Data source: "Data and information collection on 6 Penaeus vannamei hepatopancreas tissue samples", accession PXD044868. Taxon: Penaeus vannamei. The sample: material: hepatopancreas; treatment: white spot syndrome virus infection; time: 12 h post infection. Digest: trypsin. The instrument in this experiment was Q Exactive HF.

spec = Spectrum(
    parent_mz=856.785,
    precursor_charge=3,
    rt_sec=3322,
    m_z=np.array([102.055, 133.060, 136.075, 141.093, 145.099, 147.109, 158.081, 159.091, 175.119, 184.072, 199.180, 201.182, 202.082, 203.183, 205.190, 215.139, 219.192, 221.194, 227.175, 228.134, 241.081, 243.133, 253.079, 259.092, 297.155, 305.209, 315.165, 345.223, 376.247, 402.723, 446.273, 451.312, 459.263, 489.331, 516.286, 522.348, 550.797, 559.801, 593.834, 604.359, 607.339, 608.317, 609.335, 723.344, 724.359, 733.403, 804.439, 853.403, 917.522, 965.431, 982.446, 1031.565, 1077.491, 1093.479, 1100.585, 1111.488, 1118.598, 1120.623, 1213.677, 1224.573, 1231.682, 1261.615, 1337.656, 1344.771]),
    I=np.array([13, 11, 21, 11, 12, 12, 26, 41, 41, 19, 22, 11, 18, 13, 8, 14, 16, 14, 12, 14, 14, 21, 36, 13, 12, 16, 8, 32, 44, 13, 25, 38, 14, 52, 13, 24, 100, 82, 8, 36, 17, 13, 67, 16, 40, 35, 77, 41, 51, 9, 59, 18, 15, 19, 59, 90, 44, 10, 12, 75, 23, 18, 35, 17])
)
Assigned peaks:
- y1, 175.119
- y3, 345.223
- y4, 446.273
- y5, 609.335
- y6, 724.359
- y7, 853.403
- y8, 982.446
- y9, 1111.488
- y10, 1224.573
- y11, 1337.656
- b1, 376.247
- b2, 489.331
- b3, 604.359
- b4, 733.403
- b5, 804.439
- b6, 917.522
- b7, 1031.565
- b8, 1118.598
- b9, 1231.682
- b10, 1344.771
- y9-H2O, 1093.479
- b8-H2O, 1100.585
- b9-H2O, 1213.677
- int(NS-H2O), 184.072
- int(LL-CO), 199.180
- int(NS), 202.082
- int(IE-CO), 215.139
- int(LL), 227.175
- int(LN), 228.134
- int(EE-H2O), 241.081
- int(IE), 243.133
- int(EE), 259.092
- int(LNS-H2O), 297.155
- int(LNS), 315.165
- imm. E, 102.055
- imm. Y, 136.075
What it could be:
- (itraq8)-AIN(deam)EALNSLLIEEEDYTGLR, probability 99%
Formula: C105[13C]7H182N27[15N]O40 | Calculated monoisotopic mass: 2567.3273 Da | Explained intensity: 66% | Bond coverage: 18 of 19 | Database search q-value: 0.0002 | Precursor neutral mass: 2567.333 Da